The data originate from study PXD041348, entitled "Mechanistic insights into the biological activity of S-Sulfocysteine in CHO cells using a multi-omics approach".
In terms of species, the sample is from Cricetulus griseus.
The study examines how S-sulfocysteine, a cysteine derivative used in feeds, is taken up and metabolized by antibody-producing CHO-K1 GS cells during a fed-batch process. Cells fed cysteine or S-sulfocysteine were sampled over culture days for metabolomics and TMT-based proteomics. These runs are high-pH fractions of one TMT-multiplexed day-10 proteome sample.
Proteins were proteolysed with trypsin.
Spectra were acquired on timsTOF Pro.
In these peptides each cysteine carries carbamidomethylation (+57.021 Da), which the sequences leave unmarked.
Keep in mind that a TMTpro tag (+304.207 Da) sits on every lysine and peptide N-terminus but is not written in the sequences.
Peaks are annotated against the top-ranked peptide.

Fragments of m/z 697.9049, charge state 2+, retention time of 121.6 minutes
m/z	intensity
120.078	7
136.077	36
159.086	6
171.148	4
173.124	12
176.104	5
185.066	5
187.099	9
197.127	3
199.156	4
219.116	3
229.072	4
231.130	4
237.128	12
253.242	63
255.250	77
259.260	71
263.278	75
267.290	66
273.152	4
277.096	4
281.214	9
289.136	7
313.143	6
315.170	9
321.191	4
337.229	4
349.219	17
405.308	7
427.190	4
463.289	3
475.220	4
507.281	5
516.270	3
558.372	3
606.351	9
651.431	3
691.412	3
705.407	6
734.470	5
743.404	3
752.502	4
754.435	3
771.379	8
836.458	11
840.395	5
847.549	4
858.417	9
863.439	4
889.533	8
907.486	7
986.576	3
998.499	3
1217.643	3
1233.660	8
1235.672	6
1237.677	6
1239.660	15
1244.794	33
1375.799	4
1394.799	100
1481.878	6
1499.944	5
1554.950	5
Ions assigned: none made
Peptide call: no peptide assigned
Precursor neutral mass: 1393.795 Da